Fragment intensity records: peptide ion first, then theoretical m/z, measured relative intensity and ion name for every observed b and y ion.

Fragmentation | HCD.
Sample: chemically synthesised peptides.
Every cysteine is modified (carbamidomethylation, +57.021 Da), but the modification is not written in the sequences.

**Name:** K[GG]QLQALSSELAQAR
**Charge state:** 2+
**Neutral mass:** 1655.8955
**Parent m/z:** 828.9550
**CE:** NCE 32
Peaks
1286.71 / 1000 y12
1045.56 / 810 y10
1173.62 / 700 y11
861.44 / 660 y8
974.53 / 550 y9
484.29 / 300 b3
371.20 / 250 b2
774.41 / 200 y7
558.34 / 150 y5
1414.76 / 150 y13
445.25 / 110 y4
612.35 / 100 b4
374.21 / 90 y3
246.16 / 80 y2
683.38 / 80 b5
687.38 / 70 y6
796.47 / 70 b6
175.12 / 60 y1
883.50 / 30 b7

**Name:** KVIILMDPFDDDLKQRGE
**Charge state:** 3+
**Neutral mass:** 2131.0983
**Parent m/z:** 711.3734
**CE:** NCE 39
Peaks
660.31 / 1000 y11^2
730.42 / 708 y6
1319.62 / 659 y11
489.24 / 610 y4
617.34 / 561 y5
1075.50 / 512 y9
845.45 / 488 y7
960.47 / 488 y8
341.25 / 342 b3
228.17 / 293 b2
361.18 / 244 y3
454.34 / 244 b4
1222.57 / 244 y10
611.79 / 220 y10^2
538.25 / 146 y9^2
567.42 / 146 b5
813.49 / 146 b7
148.06 / 122 y1
365.71 / 122 y6^2
717.83 / 122 y12^2
480.74 / 98 y8^2
423.23 / 73 y7^2
205.08 / 49 y2
309.17 / 49 y5^2
698.46 / 49 b6
783.35 / 49 y13^2
1434.65 / 49 y12
839.89 / 24 y14^2

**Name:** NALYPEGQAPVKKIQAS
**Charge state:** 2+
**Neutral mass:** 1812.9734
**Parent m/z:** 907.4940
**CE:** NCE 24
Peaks
299.17 / 1000 b3
1352.75 / 950 y13
676.88 / 880 y13^2
758.41 / 560 y14^2
854.97 / 350 b16^2
462.23 / 340 b4
819.45 / 310 b15^2
814.95 / 300 y15^2
870.54 / 200 y8
1515.82 / 160 y14
186.09 / 150 b2
755.42 / 140 b14^2
941.58 / 120 y9
944.45 / 110 b9
1126.66 / 110 y11
305.15 / 100 y3
546.32 / 80 y5
674.42 / 80 y6
850.47 / 70 y16^2
1509.84 / 60 b14
418.23 / 50 y4
873.41 / 50 b8
1140.57 / 40 b11
1255.70 / 40 y12
559.29 / 30 b5
563.83 / 30 y11^2
688.33 / 30 b6
698.88 / 30 b13^2
106.05 / 20 y1

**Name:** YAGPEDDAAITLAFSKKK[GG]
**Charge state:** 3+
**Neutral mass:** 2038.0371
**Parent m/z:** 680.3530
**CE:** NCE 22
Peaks
902.98 / 1000 y16^2
874.46 / 250 y15^2
235.11 / 210 b2
938.49 / 210 y17^2
761.42 / 130 y13^2
825.94 / 100 y14^2
292.13 / 60 b3
703.90 / 60 y12^2
751.45 / 40 y5
822.48 / 40 y6
646.39 / 30 y11^2
261.16 / 20 y1
604.38 / 20 y4
610.87 / 20 y10^2
1036.61 / 20 y8
389.25 / 10 y2
518.81 / 10 y8^2
575.35 / 10 y9^2
935.57 / 10 y7

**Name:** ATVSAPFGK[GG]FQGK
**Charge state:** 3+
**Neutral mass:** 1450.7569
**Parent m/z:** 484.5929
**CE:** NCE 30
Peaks
511.77 / 1000 y8^2
1022.54 / 260 y8
778.42 / 230 y6
173.09 / 160 b2
925.49 / 150 y7
547.29 / 110 y9^2
204.13 / 90 y2
479.26 / 90 y4
240.13 / 70 y4^2
147.11 / 50 y1
590.81 / 50 y10^2
332.19 / 40 y3
721.40 / 40 y5
1180.61 / 40 y10
359.19 / 20 b4
463.25 / 20 y7^2
1093.58 / 20 y9

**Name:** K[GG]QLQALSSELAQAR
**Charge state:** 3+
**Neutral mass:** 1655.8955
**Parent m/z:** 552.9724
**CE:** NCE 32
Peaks
861.44 / 1000 y8
445.25 / 960 y4
558.34 / 920 y5
683.38 / 910 b5
774.41 / 510 y7
687.38 / 400 y6
374.21 / 280 y3
796.47 / 220 b6
612.35 / 180 b4
175.12 / 110 y1
442.25 / 110 b7^2
246.16 / 100 y2
484.29 / 100 b3
883.50 / 100 b7
1099.57 / 100 b9
342.20 / 90 b5^2
371.20 / 90 b2
306.68 / 70 b4^2
974.53 / 60 y9
279.67 / 50 y5^2
398.74 / 40 b6^2
970.53 / 30 b8
1045.56 / 20 y10
387.71 / 10 y7^2
431.22 / 10 y8^2
550.29 / 10 b9^2

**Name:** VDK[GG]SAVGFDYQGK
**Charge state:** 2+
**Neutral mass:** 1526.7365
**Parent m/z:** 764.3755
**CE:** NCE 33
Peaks
814.37 / 1000 y7
1071.51 / 650 y10
913.44 / 480 y8
984.48 / 430 y9
495.26 / 340 y4
457.24 / 320 b3
204.13 / 290 y2
610.28 / 210 y5
332.19 / 200 y3
757.35 / 160 y6
615.31 / 150 b5
657.33 / 130 y11^2
714.38 / 100 b6
544.27 / 90 b4
147.11 / 70 y1
215.10 / 40 b2
714.84 / 30 y12^2
1313.65 / 30 y11
771.40 / 20 b7
918.47 / 20 b8
1033.49 / 20 b9
1196.56 / 10 b10
1324.62 / 10 b11
1428.68 / 10 y12

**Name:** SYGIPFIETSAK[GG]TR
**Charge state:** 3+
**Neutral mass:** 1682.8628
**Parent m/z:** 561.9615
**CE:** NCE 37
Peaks
906.46 / 1000 y7
308.12 / 830 b3
777.42 / 830 y6
1019.55 / 730 y8
676.37 / 570 y5
251.10 / 510 b2
907.46 / 340 b8
589.34 / 300 y4
1166.62 / 270 y9
778.41 / 250 b7
518.30 / 190 y3
175.12 / 140 y1
276.17 / 110 y2
632.34 / 110 y10^2
1263.67 / 80 y10
421.21 / 50 b4
665.33 / 50 b6
338.69 / 20 y5^2
295.17 / 10 y4^2
510.28 / 10 y8^2
583.81 / 10 y9^2

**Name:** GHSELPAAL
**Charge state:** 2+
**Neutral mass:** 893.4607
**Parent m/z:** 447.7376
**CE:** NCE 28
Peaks
524.25 / 1000 b5
692.34 / 860 b7
132.10 / 830 y1
203.14 / 520 y2
763.37 / 430 b8
311.15 / 420 b6^2
411.16 / 230 b4
195.09 / 120 b2
346.67 / 120 b7^2
371.23 / 100 y4
382.19 / 70 b8^2
621.30 / 60 b6
282.12 / 50 b3
274.18 / 10 y3

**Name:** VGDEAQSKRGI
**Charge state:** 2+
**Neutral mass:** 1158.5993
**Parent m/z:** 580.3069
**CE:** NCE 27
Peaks
530.77 / 1000 y10^2
444.75 / 550 y8^2
759.45 / 520 y7
560.35 / 430 y5
502.26 / 420 y9^2
688.41 / 390 y6
486.25 / 190 b9^2
272.12 / 160 b3
345.22 / 140 y3
1060.54 / 140 y10
401.17 / 130 b4
888.49 / 120 y8
380.23 / 110 y7^2
1003.52 / 110 y9
473.32 / 100 y4
472.20 / 90 b5
514.76 / 80 b10^2
600.26 / 70 b6
157.10 / 60 b2
815.39 / 30 b8
344.71 / 20 y6^2
687.29 / 20 b7
189.12 / 10 y2

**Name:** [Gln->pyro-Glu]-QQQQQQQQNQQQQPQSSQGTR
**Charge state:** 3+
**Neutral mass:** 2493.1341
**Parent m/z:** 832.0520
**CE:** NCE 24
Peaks
860.42 / 1000 y8
430.71 / 480 y8^2
368.16 / 310 b3
624.27 / 210 b5
752.33 / 210 b6
496.22 / 200 b4
988.48 / 200 y9
635.31 / 180 y6
240.10 / 140 b2
548.28 / 120 y5
622.80 / 120 y11^2
999.97 / 110 y17^2
1116.54 / 100 y10
333.19 / 90 y3
1250.55 / 90 b10
935.94 / 80 y16^2
494.74 / 70 y9^2
743.85 / 70 y13^2
871.91 / 70 y15^2
880.39 / 70 b7
1122.49 / 70 b9

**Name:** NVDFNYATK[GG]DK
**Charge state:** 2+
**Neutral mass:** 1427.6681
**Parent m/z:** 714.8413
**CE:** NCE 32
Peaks
1215.56 / 1000 y9
676.36 / 590 y5
214.12 / 540 b2
605.33 / 490 y4
839.43 / 480 y6
953.47 / 480 y7
1100.54 / 410 y8
329.15 / 370 b3
504.28 / 290 y3
262.14 / 100 y2
476.21 / 50 b4
147.11 / 40 y1
753.32 / 40 b6
477.24 / 30 y7^2
590.26 / 20 b5
657.82 / 20 y10^2
608.29 / 10 y9^2

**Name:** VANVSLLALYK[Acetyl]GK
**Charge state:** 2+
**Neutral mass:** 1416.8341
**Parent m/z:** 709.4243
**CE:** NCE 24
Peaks
1034.62 / 1000 y9
721.42 / 610 y6
834.51 / 600 y7
285.16 / 390 b3
537.30 / 340 y4
947.59 / 310 y8
650.39 / 290 y5
384.22 / 230 b4
374.24 / 150 y3
1133.69 / 140 y10
204.13 / 120 y2
697.42 / 120 b7
768.46 / 110 b8
584.34 / 100 b6
1247.74 / 100 y11
881.55 / 90 b9
171.11 / 80 b2
471.26 / 70 b5
624.37 / 50 y11^2
1044.61 / 50 b10
1214.71 / 40 b11
1318.77 / 30 y12
147.11 / 10 y1
659.89 / 10 y12^2